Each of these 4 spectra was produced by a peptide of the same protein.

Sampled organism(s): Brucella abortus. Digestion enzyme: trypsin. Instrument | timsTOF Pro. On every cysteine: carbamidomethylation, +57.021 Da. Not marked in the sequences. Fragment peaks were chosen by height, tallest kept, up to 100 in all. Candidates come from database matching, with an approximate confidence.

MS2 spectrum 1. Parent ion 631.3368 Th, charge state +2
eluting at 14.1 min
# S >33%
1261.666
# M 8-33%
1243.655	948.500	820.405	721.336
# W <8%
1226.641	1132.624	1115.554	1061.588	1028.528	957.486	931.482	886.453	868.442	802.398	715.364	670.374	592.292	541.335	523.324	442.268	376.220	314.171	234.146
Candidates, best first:
1. EALKVETDAASK - confident
What each peak is: 234.146 is y2; 314.171 is b3; 376.220 is y4; 442.268 is b4; 523.324 is b5-H2O; 541.335 is b5; 592.292 is y6; 670.374 is b6; 721.336 is y7; 802.398 is y8-H2O; 820.405 is y8; 868.442 is b8-H2O; 886.453 is b8; 931.482 is y9-NH3; 948.500 is y9; 957.486 is b9; 1028.528 is b10; 1061.588 is y10; 1115.554 is b11; 1132.624 is y11; 1261.666 is precursor

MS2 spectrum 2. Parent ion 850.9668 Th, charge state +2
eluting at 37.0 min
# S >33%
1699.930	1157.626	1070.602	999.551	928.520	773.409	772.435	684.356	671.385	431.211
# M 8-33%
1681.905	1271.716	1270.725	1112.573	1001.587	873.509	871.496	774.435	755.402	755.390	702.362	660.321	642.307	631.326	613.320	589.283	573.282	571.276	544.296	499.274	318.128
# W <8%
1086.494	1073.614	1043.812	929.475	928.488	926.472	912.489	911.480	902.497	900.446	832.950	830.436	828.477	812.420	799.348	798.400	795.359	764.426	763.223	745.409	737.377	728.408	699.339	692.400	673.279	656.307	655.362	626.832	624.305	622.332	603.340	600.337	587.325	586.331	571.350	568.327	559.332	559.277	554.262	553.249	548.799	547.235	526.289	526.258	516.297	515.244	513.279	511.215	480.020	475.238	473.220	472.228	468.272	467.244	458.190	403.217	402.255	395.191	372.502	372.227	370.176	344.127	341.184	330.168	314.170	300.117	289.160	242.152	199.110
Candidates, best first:
1. TSEILSAAGVTPTALNR - confident
What each peak is: 289.160 is y2; 300.117 is b3-H2O; 318.128 is b3; 330.168 is internal-SEI; 403.217 is a4; 431.211 is b4; 526.289 is b5-H2O; 544.296 is b5; 613.320 is b6-H2O; 631.326 is b6; 671.385 is y6; 684.356 is b7-H2O; 692.400 is y14++; 702.362 is b7; 745.409 is a8; 755.390 is b8-H2O; 755.402 is y7-NH3; 772.435 is y7; 773.409 is b8; 812.420 is b9-H2O; 830.436 is b9; 871.496 is y8; 911.480 is b10-H2O; 928.520 is y9; 929.475 is b10; 999.551 is y10; 1070.602 is y11; 1157.626 is y12; 1270.725 is y13

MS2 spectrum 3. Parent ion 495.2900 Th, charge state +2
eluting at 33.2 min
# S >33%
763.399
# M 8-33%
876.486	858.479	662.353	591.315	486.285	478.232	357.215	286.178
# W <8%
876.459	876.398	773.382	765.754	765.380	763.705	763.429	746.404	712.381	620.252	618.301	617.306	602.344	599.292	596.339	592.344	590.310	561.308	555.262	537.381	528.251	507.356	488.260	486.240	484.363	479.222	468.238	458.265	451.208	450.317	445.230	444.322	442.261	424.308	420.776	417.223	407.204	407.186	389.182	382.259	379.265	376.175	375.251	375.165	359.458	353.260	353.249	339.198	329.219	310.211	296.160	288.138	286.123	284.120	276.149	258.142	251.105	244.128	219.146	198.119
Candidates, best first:
1. LLTALAMEK - confident
What each peak is: 258.142 is y2-H2O; 286.178 is internal-LTA; 296.160 is y5++; 310.211 is b3-H2O; 357.215 is internal-TALA; 389.182 is y3-H2O; 478.232 is y4; 486.285 is precursor-H2O++; 591.315 is y5; 662.353 is y6; 763.399 is y7; 858.479 is y8-H2O; 876.486 is y8

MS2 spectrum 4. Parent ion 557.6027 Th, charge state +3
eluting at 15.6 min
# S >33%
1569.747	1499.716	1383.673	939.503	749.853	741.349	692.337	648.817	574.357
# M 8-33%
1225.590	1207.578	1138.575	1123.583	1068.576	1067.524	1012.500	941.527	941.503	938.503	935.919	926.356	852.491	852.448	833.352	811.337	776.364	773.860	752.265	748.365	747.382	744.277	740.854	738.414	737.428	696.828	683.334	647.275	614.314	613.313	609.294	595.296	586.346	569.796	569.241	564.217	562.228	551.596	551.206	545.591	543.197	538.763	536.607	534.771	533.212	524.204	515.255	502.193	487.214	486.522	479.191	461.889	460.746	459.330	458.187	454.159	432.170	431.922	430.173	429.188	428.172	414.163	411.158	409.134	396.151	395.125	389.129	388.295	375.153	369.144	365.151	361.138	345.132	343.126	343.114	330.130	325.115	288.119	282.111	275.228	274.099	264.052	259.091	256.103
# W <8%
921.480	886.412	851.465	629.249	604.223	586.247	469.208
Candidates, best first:
1. TADSASAESNYDALKK - confident
What each peak is: 288.119 is b3; 361.138 is internal-DSAS; 375.153 is b4; 388.295 is y3; 428.172 is b5-H2O; 459.330 is y4; 460.746 is y8-H2O++; 533.212 is b6; 551.596 is precursor-H2O+++; 569.796 is y10++; 574.357 is y5; 586.247 is b7-H2O; 613.313 is y11++; 648.817 is y12++; 683.334 is y13-H2O++; 692.337 is y13++; 737.428 is y6; 740.854 is y14-H2O++; 741.349 is y14-NH3++; 749.853 is y14++; 776.364 is y15-H2O++; 851.465 is y7; 921.480 is y8-NH3; 938.503 is y8; 1067.524 is y9; 1138.575 is y10; 1207.578 is y11-H2O; 1225.590 is y11; 1383.673 is y13; 1569.747 is y15

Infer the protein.
Chaperone protein ClpB (clpB, Q57B27).

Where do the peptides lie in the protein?
LLTALAMEK (111-119), TSEILSAAGVTPTALNR (123-139), TADSASAESNYDALKK (149-164), EALKVETDAASK (428-439).

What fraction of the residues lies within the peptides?
They account for 54 of the protein's 874 residues (6%).